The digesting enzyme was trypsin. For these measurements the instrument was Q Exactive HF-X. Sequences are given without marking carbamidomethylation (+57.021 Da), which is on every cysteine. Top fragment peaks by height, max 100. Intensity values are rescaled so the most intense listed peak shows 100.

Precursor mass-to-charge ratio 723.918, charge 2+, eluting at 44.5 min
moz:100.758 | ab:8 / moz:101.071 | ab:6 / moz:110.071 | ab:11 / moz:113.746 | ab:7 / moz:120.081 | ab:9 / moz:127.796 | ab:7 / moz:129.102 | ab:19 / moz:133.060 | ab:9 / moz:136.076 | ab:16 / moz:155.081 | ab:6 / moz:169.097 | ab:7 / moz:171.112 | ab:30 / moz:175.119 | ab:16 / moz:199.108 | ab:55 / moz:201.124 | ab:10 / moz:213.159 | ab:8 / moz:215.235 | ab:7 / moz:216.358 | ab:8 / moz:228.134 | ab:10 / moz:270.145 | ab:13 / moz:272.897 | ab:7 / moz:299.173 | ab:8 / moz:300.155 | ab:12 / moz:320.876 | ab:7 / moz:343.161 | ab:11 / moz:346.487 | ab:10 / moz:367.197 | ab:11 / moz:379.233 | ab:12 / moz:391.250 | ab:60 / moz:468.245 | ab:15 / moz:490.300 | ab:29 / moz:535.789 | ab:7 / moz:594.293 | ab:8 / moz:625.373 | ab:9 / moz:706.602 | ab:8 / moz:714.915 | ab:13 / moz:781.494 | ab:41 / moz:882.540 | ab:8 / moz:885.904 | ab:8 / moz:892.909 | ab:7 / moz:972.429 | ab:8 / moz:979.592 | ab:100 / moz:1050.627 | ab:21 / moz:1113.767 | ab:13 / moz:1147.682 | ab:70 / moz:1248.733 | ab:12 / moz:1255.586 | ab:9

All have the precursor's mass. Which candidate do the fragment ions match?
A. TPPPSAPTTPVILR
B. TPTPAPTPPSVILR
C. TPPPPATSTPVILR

The answer is B, TPTPAPTPPSVILR. Counting the matched b and y ions gives 3 for A, 12 for B and 3 for C.

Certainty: firm, 99%
Assigned peaks:
175.119  y1
781.494  y7
391.250  y7^2+
882.540  y8
979.592  y9
490.300  y9^2+
1050.627  y10
1147.682  y11
1248.733  y12
199.108  b2
300.155  b3
468.245  b5
171.112  a2
714.915  parent-18^2+
169.097  int(PA)
213.159  int(VI)
270.145  int(TPA)
367.197  int(PTPA)